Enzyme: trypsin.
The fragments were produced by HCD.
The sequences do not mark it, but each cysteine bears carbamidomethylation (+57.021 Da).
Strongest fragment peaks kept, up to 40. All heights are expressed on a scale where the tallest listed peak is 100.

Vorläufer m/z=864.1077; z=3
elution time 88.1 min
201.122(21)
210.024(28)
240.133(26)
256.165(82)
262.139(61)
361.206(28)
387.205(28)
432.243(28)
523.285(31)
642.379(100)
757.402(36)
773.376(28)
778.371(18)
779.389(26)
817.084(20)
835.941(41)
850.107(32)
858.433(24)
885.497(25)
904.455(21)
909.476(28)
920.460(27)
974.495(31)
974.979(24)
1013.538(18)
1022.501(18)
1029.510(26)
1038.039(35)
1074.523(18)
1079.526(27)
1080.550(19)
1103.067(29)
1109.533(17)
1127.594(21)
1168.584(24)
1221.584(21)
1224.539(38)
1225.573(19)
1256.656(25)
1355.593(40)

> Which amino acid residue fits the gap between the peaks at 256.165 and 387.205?
A gap of 131.040 fits methionine (M), residue mass 131.040.

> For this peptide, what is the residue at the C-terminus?
K, lysine.

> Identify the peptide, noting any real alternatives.
(carb)-VLMEKEFPGFLENQKDPLAVDK
Est. probability: 99%

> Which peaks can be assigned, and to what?
256.165 -> b2, 262.139 -> y2, 361.206 -> y3, 387.205 -> b3, 432.243 -> y4, 642.379 -> y6, 757.402 -> y7, 773.376 -> b6, 835.941 -> y15^2+, 858.433 -> parent-NH3^3+, 885.497 -> y8, 909.476 -> y16^2+, 920.460 -> b7, 974.979 -> b16^2+, 1029.510 -> y18-NH3^2+, 1038.039 -> y18^2+, 1074.523 -> b9, 1127.594 -> y10, 1221.584 -> b10, 1256.656 -> y11